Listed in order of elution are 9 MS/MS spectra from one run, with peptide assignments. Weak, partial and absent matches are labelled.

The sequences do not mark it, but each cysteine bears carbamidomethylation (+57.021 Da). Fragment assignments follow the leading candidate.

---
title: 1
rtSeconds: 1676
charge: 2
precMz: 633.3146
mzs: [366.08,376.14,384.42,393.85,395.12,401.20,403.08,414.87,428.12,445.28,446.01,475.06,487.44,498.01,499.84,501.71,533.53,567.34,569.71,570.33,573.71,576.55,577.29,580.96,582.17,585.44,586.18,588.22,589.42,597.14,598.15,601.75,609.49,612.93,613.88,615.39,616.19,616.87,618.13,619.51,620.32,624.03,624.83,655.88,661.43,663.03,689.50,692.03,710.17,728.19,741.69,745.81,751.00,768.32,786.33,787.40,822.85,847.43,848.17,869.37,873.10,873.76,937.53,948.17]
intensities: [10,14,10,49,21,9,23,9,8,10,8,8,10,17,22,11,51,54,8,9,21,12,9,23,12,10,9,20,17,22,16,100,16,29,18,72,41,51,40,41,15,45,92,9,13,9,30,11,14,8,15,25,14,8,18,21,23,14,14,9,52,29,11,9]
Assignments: -
First choice: no peptide assigned
Observed mass: 1264.615 Da

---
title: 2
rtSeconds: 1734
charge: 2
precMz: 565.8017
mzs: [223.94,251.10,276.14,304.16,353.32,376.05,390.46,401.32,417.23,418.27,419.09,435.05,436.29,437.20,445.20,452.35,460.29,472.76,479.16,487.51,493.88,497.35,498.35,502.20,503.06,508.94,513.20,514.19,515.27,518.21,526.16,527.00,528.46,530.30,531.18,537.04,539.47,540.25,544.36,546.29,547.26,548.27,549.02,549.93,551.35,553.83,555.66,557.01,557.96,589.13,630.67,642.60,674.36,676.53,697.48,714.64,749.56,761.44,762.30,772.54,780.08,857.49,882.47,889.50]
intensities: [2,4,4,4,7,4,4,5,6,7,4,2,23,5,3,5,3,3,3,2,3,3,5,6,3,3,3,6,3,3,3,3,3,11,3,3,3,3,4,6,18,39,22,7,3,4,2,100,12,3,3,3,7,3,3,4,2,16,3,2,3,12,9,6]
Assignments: y2 +ER (304.16), y3 +I (417.23), y4 +E (546.29), y6 +GA (674.36), y7 +S (761.44), y8 +Q (889.50), b5 (514.19), y8-H2O++ (436.29), precursor-H2O++ (557.01), b5 13C (515.27), y7 13C (762.30)
First choice: QLQSGAEIER [almost certain, 98%]
Theoretical neutral mass: 1129.5728 Da | Observed mass: 1129.589 Da | Stretches of unproven order: Q1-L2, E9-R10

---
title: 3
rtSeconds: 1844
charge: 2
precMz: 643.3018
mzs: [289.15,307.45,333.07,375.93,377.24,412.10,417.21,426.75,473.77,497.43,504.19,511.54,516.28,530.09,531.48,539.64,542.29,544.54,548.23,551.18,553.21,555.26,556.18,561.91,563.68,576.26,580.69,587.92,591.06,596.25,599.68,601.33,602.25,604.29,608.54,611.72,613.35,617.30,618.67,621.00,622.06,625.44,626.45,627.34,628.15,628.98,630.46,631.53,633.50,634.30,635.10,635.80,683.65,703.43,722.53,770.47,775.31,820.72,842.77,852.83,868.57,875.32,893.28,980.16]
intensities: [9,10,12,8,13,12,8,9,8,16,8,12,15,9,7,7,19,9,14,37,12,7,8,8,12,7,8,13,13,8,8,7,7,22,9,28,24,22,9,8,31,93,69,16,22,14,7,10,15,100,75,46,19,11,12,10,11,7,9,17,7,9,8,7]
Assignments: -
First choice: no peptide assigned
Observed mass: 1284.589 Da

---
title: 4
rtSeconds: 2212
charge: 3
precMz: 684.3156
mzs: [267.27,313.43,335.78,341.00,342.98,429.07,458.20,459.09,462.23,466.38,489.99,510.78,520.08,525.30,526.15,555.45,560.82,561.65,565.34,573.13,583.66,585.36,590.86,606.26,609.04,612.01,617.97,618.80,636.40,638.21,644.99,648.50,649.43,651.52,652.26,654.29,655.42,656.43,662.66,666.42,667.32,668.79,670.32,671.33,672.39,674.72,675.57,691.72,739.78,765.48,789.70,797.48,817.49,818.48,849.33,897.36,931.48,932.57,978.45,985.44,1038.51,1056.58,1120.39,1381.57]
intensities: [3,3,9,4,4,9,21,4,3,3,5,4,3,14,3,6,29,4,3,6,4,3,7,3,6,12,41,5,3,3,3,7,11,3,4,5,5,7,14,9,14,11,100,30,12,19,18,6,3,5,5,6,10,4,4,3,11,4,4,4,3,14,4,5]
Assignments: y4 (458.20), y6 +PD (670.32), y6++ (335.78), y7 +F (817.49), y8 +N (931.48), y8++ (466.38), b5 (606.26), b7 +QD (849.33), b8 +E (978.45), b9++ +A (525.30), b10 +A (1120.39), b10++ (560.82), b11++ +N (617.97), b12 +F (1381.57), b13++ +P (739.78), b14++ +D (797.48), y6-H2O (652.26), y9-NH3 (985.44), y10-NH3 (1056.58), y4 13C (459.09), y6 13C (671.33), y7 13C (818.48), y8 13C (932.57)
First choice: TVHHMQDEAANFPDPADR [almost certain, 99%]
Theoretical neutral mass: 2049.8963 Da | Observed mass: 2049.925 Da | Stretches of unproven order: T1-M5, Q6-D7, P15-R18

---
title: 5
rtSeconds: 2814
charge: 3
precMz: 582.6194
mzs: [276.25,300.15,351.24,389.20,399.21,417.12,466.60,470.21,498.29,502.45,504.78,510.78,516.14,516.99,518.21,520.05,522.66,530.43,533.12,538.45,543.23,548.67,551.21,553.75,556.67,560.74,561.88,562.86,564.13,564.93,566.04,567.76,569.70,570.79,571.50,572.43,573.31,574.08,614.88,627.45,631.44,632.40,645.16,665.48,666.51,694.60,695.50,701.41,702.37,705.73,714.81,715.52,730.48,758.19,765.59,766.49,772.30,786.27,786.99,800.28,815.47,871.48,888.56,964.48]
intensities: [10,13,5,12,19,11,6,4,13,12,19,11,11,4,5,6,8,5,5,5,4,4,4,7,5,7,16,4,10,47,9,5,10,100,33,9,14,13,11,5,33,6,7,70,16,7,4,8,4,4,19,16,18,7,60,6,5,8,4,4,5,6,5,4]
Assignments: -
First choice: unknown
Observed mass: 1744.836 Da

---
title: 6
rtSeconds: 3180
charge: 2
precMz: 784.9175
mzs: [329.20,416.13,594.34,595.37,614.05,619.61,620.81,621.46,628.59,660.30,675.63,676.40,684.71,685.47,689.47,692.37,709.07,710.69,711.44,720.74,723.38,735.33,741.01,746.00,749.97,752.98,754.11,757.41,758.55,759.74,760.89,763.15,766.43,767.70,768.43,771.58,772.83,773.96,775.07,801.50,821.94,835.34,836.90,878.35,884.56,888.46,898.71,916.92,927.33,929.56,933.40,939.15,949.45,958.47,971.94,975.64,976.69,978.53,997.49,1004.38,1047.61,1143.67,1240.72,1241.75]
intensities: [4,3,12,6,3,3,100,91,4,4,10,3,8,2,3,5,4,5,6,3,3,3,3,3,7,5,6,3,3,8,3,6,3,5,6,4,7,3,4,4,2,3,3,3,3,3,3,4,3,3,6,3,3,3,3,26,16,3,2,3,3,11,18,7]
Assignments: y6 (692.37), y9 +PGE (975.64), y11 +PA (1143.67), y12 +P (1240.72), y12++ (620.81), y13++ +Q (684.71), b3 +AEQ (329.20), b6 +PPA (594.34), y9 13C (976.69), y12 13C (1241.75)
First choice: AEQPPAPGEYIAAVR [almost certain, 98%]
Theoretical neutral mass: 1567.7995 Da | Observed mass: 1567.820 Da | Stretches of unproven order: A1-E2, P5-A6, P7-E9, Y10-R15

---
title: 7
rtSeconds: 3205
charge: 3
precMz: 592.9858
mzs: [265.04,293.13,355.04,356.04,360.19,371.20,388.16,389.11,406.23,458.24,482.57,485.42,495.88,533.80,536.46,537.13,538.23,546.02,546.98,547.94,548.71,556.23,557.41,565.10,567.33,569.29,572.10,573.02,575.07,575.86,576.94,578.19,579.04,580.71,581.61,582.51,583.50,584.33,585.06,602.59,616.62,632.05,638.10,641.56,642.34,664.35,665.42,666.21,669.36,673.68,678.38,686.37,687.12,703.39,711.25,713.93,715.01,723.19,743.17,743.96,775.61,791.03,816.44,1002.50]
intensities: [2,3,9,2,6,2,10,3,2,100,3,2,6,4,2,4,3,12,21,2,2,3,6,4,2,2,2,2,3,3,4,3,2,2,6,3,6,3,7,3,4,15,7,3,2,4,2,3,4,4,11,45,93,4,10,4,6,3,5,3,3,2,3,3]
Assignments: y5 (664.35), y9++ (546.02), y12+++ +PAI (458.24), b2 +EY (293.13), b6-H2O (669.36), b3-H2O or y3-H2O (388.16), y12++ or b12++ (686.37)
First choice: EYIPAIQKGIEEQMK [almost certain, 99%]
Theoretical neutral mass: 1775.9128 Da | Observed mass: 1775.936 Da | Stretches of unproven order: E1-Y2, P4-I6, Q7-I10, E11-K15

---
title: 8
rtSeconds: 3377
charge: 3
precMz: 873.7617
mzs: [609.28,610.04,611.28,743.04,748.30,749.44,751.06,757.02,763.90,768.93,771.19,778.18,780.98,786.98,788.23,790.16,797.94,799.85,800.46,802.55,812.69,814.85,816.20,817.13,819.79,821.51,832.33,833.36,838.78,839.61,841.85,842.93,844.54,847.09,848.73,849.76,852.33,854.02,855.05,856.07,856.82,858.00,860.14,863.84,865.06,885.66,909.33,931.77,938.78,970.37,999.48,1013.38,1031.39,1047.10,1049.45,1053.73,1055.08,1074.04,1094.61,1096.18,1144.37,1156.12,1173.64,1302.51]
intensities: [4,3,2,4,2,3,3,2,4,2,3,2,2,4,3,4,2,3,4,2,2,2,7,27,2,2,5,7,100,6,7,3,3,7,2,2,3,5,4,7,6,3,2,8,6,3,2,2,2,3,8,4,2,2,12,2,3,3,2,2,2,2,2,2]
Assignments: -
First choice: unknown
Observed mass: 2618.263 Da

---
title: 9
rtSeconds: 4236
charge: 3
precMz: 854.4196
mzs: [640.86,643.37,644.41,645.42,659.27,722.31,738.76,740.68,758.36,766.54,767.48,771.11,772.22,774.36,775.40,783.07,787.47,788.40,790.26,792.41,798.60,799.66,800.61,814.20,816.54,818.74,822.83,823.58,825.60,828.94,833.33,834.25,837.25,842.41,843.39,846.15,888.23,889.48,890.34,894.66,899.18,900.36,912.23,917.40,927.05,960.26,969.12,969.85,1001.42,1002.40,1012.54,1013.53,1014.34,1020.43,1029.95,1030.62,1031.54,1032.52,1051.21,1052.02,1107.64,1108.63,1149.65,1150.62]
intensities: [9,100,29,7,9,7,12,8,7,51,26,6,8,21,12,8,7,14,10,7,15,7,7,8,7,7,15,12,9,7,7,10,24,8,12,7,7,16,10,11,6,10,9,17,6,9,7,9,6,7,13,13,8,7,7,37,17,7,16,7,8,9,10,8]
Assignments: y6 (643.37), y7 +M(+15.99) (790.26), y8 +V (889.48), y9 +M (1020.43), y10 +E (1149.65), y14++ (766.54), y15++ +L (822.83), b8 (788.40), b9 +E (917.40), b10 +L (1030.62), b18++ (960.26), b10-H2O (1012.54), b10-NH3 or y19-H2O++ (1013.53), y6 13C (644.41), y8 13C (890.34), b10 13C (1031.54), y10 13C (1150.62)
First choice: TTDVTGNVELPEGVEMVM(+15.99)PGDNIK [more likely than not, 80%] / TTDVTGNVELPEGVEM(+15.99)VMPGDNIK [less likely, 10%]
Same sequence; the site is what is uncertain.
Observed mass: 2560.237 Da

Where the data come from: Experimental condition: organism: Azotobacter chroococcum; strain: NCIMB 8003; material: cells. The sample was digested using trypsin. Recorded with CID fragmentation (instrument: Orbitrap Fusion). Low-resolution MS/MS; allow 0.5 m/z on fragment masses.